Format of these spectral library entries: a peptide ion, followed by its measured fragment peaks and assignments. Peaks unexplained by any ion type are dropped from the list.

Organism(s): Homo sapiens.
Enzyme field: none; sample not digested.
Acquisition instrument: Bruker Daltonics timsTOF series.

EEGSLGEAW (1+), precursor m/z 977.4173
276.13;70 "y2"
300.15;138 "LGE internal"
371.19;96 "LGEA internal"
385.13;289 "b4-H2O"
403.14;53 "b4"
444.19;146 "y4-H2O"
462.19;149 "y4"
488.23;149 "a5"
498.21;501 "b5-H2O"
516.22;348 "b5"
545.26;64 "a6"
555.24;605 "b6-H2O"
573.25;238 "b6"
575.28;212 "y5"
644.28;175 "y6-H2O"
662.30;71 "y6"
674.29;161 "a7"
684.28;878 "b7-H2O"
701.32;40 "y7-H2O"
702.29;1000 "b7"
719.33;228 "y7"
745.32;130 "a8"
746.34;52 "a8 M+1"
755.31;845 "b8-H2O"
773.33;881 "b8"
959.40;364 "prec-H2O"
ID confidence: 0.99

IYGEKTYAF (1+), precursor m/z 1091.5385
277.15;69 "b2"
400.18;129 "y3"
401.18;58 "y3 M+1"
463.22;297 "b4"
478.22;197 "YGEK internal"
591.30;295 "b5"
629.31;493 "y5"
674.35;281 "b6-H2O"
692.36;562 "b6"
693.35;67 "b6 M+1"
758.36;89 "y6"
797.37;81 "y7-H2O"
815.39;385 "y7"
837.41;109 "b7-H2O"
855.42;658 "b7"
909.45;75 "b8-NH3"
926.46;1000 "b8"
ID confidence: 0.99

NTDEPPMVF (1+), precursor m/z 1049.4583
342.13;27 "DEP internal"
425.21;93 "PPMV internal"
460.16;29 "b4"
493.24;63 "y4"
539.21;33 "b5-H2O"
557.21;29 "b5"
590.30;1000 "y5"
654.26;69 "b6"
785.30;85 "b7"
866.36;62 "b8-H2O"
884.38;328 "b8"
1031.44;104 "prec-H2O"
ID confidence: 0.99

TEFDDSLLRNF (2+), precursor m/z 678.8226
231.09;24 "b2"
263.10;10 "y2-NH3"
318.10;15 "DDS internal"
378.13;30 "FDD internal"
419.20;14 "y3-NH3"
424.22;13 "y7-NH3^2+"
431.17;27 "DDSL internal"
436.23;167 "y3"
475.18;18 "b4-H2O"
481.23;22 "y8-H2O^2+"
493.19;29 "b4"
539.26;15 "b9^2+"
549.31;203 "y4"
563.77;24 "y9^2+"
590.21;29 "b5-H2O"
608.22;37 "b5"
628.30;13 "y10^2+"
662.39;161 "y5"
669.81;54 "prec-H2O^2+"
732.40;13 "y6-NH3"
749.42;281 "y6"
790.32;17 "b7-H2O"
808.33;34 "b7"
847.42;56 "y7-NH3"
864.45;341 "y7"
903.40;25 "b8-H2O"
921.41;11 "b8"
962.46;106 "y8-NH3"
979.48;798 "y8"
1077.52;90 "b9"
1078.51;11 "b9 M+1"
1108.53;67 "y9-H2O"
1126.54;1000 "y9"
1191.56;118 "b10"
1356.64;168 "prec"
ID confidence: 0.99